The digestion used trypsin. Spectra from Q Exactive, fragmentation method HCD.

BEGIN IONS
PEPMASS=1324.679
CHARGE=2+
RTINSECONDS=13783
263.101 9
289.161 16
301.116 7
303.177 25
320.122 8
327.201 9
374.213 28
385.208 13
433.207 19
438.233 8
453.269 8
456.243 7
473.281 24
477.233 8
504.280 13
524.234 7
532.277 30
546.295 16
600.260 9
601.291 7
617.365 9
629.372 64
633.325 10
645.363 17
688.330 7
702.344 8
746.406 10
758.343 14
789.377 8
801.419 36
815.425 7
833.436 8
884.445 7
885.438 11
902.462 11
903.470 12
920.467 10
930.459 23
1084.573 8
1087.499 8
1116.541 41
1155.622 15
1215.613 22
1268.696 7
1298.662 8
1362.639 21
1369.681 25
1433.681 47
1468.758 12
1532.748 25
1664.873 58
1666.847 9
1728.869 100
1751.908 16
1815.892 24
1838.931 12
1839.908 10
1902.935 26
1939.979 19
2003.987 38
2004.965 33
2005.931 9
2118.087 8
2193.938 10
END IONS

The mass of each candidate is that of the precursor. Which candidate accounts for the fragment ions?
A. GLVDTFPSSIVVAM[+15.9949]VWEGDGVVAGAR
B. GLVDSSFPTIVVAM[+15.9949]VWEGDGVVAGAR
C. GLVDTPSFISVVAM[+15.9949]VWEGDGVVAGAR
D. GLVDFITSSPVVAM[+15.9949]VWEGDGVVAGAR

GLVDFITSSPVVAM[+15.9949]VWEGDGVVAGAR (D).

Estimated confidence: 99%
Peak identities: {"y3": 303.177, "y4": 374.213, "y5": 473.281, "y7": 629.372, "y9": 801.419, "y10": 930.459, "y11": 1116.541, "y12": 1215.613, "y13": 1362.639, "y14": 1433.681, "y15": 1532.748, "y17": 1728.869, "y18": 1815.892, "y19": 1902.935, "y20": 2003.987, "b4": 385.208, "b5": 532.277, "b6": 645.363, "b7": 746.406, "b8": 833.436, "b9": 920.467, "y14-64": 1369.681, "y15-64": 1468.758, "y17-64": 1664.873, "y18-64": 1751.908, "y19-64": 1838.931, "y20-64": 1939.979, "b8-18": 815.425, "b9-18": 902.462, "b13-18": 1268.696, "a5": 504.280, "a6": 617.365, "int. DF": 263.101, "int. GVVA": 327.201, "int. DFIT": 477.233, "b9-18 13C": 903.470}